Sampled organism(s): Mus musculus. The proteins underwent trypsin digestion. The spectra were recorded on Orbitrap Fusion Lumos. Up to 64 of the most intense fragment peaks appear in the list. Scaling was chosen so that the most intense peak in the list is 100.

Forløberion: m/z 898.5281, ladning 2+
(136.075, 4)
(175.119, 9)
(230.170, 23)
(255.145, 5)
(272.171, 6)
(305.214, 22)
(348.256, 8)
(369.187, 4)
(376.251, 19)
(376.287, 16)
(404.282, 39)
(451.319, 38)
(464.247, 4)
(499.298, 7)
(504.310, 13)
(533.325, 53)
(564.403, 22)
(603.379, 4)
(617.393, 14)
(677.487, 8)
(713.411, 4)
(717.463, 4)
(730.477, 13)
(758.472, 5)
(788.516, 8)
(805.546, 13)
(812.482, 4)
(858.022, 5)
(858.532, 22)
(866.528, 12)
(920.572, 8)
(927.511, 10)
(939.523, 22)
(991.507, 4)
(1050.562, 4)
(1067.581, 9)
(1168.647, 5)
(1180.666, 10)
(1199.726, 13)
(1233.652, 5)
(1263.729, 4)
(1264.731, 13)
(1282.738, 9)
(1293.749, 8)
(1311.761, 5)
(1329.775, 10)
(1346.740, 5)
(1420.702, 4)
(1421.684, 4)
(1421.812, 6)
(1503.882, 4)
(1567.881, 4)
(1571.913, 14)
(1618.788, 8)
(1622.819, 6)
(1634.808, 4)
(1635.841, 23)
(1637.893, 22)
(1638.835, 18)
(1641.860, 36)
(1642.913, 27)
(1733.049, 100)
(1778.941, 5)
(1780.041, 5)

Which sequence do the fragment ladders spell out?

Precursor m/z = 898.5281, charge = 2+, neutral mass = 1795.042 Da.

y-ion series, C-terminus onward, starting at 19.018 (water plus a proton):
y1 451.319: +432.301 = K(+304.21)
y2 564.403: +113.084 = L/I
y3 677.487: +113.084 = L/I
y4 805.546: +128.059 = Q
y5 920.572: +115.026 = D
y ion 1263.729: +343.157 = an open gap
From the last y ion up to MH+: 532.32 = a gap (could be D + L/I, or E + V, or M + P, after taking off the terminal +304.21, in either order)

b series (read from the N-terminus; start 1.007, a proton):
b1 404.282: +403.275 = V with the terminal +304.21
b2 533.325: +129.043 = E
b ion 991.507: +458.182 = an open gap

That gives [+304.2071]-VE<gap 343.157>DQLLK[+304.2071]; these steps do not settle the rest. L stands for leucine or isoleucine, which have the same mass.

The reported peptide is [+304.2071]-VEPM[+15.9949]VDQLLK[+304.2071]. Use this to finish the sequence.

Gap 343.157 -> PM[+15.9949]V (343.157)
Peptide mass: 1795.041 Da (calculated).

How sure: confident, 99%
Identified fragments: [(533.325, "b2"), (404.282, "b1"), (451.319, "y1"), (305.214, "tag ion"), (564.403, "y2"), (376.287, "a1"), (805.546, "y4"), (1199.726, "y8-CH4SO"), (866.528, "parent-CH4SO 2+"), (927.511, "b6-CH4SO"), (920.572, "y5"), (677.487, "y3"), (788.516, "y4-NH3"), (1168.647, "b8-CH4SO"), (991.507, "b6"), (1263.729, "y8"), (812.482, "b5-CH4SO"), (713.411, "b4-CH4SO")]